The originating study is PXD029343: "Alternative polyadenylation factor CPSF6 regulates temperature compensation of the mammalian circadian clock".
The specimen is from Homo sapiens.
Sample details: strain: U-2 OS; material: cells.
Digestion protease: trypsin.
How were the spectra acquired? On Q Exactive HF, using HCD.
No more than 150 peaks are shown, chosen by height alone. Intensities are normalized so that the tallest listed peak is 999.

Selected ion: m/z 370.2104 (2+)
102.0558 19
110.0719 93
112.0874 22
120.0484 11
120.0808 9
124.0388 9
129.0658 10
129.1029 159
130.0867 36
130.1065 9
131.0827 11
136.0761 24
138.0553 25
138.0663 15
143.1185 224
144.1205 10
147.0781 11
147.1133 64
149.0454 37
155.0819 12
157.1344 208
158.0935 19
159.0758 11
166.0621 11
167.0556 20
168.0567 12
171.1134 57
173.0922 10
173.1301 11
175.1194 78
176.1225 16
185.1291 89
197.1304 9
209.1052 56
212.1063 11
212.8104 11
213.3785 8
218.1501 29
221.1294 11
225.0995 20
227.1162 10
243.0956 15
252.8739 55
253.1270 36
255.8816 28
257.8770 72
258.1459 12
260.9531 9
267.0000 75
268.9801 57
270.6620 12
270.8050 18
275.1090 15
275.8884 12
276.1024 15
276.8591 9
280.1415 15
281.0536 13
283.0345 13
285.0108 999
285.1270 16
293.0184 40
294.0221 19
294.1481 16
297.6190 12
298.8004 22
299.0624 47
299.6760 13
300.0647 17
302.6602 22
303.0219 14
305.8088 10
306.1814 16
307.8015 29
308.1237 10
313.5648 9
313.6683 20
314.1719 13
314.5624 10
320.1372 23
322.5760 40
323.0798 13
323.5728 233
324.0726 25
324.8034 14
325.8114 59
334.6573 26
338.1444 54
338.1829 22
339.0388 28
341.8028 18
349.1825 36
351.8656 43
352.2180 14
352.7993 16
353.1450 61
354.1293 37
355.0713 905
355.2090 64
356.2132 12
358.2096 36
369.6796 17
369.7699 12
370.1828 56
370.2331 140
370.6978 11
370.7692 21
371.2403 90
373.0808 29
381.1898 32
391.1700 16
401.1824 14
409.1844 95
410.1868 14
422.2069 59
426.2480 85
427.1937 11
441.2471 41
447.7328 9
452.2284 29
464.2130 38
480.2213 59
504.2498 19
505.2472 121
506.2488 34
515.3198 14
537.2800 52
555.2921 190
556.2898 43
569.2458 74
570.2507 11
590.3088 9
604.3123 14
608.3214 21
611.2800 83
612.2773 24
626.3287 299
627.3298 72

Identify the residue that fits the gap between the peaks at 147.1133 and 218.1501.
The residue matching the gap of 71.0368 is alanine (A), residue mass 71.0371.

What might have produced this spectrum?
LAEAHAK 0.99

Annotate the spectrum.
| m/z | ion |
|---|---|
| 102.0558 | Imm-E |
| 110.0719 | Imm-H |
| 129.1029 | y1-H2O |
| 130.0867 | y1-NH3 |
| 130.1065 | y1-H2O iso1 |
| 147.1133 | y1 |
| 157.1344 | a2 |
| 185.1291 | b2 |
| 218.1501 | y2 |
| 280.1415 | int. AHA |
| 313.6683 | y6++ |
| 314.1719 | y6++ iso1 |
| 320.1372 | int. EAH-H2O |
| 338.1444 | int. EAH |
| 338.1829 | y3-NH3 |
| 355.2090 | y3 |
| 356.2132 | y3 iso1 |
| 409.1844 | int. AEAH |
| 410.1868 | int. AEAH iso1 |
| 426.2480 | y4 |
| 537.2800 | y5-H2O |
| 555.2921 | y5 |
| 608.3214 | y6-H2O |
| 626.3287 | y6 |
| 627.3298 | y6 iso1 |

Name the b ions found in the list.
b2.

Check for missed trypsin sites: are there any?
Zero missed sites.

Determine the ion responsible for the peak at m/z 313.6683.
The identity of the m/z 313.6683 peak is y6++: the last 6 residues (AEAHAK), charge 2+.

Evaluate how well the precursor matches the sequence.
Against the calculated m/z of 370.2085, the error is +5.1 ppm.